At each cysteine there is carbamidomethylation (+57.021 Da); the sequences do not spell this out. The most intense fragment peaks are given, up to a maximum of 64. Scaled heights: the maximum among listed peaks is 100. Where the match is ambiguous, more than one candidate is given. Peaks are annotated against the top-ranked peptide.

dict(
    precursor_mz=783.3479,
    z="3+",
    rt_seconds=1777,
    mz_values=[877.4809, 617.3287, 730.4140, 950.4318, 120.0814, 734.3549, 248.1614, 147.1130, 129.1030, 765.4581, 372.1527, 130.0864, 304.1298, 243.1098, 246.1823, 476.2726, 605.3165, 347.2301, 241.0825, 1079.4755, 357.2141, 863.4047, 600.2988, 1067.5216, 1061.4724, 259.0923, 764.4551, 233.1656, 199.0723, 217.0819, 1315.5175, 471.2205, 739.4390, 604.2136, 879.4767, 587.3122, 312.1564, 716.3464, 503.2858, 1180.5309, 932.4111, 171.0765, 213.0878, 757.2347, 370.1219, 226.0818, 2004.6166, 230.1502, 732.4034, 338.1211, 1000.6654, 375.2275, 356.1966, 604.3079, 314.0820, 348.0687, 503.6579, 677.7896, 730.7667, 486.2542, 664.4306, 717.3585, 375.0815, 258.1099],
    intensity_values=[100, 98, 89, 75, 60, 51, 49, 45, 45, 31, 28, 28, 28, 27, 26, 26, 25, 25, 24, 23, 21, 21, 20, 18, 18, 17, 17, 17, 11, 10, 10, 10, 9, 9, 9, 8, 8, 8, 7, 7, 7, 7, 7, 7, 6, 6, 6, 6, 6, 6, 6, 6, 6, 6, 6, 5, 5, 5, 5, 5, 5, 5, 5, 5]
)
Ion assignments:
147.1130  y1 +K
248.1614  y2 +T
347.2301  y3 +V
476.2726  y4 +E
605.3165  y5 +E
734.3549  y6 +E
863.4047  y7 +E
950.4318  y8 +S
1079.4755  y9 +E
1180.5309  y10 +T
129.1030  y1-H2O
130.0864  y1-NH3
230.1502  y2-H2O
716.3464  y6-H2O
1061.4724  y9-H2O
120.0814  immonium F
First choice: [Acetyl]-VEFETTMKCTESEEEEVTK
Confidence: 99%
Close rivals: none close
PTMs: acetylation on the N-terminus
Bond coverage: 10 of 18
Precursor neutral mass: 2347.022 Da
Stretches of unproven order: V1-C9

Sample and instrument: Source species: Homo sapiens. The method of fragmentation was HCD.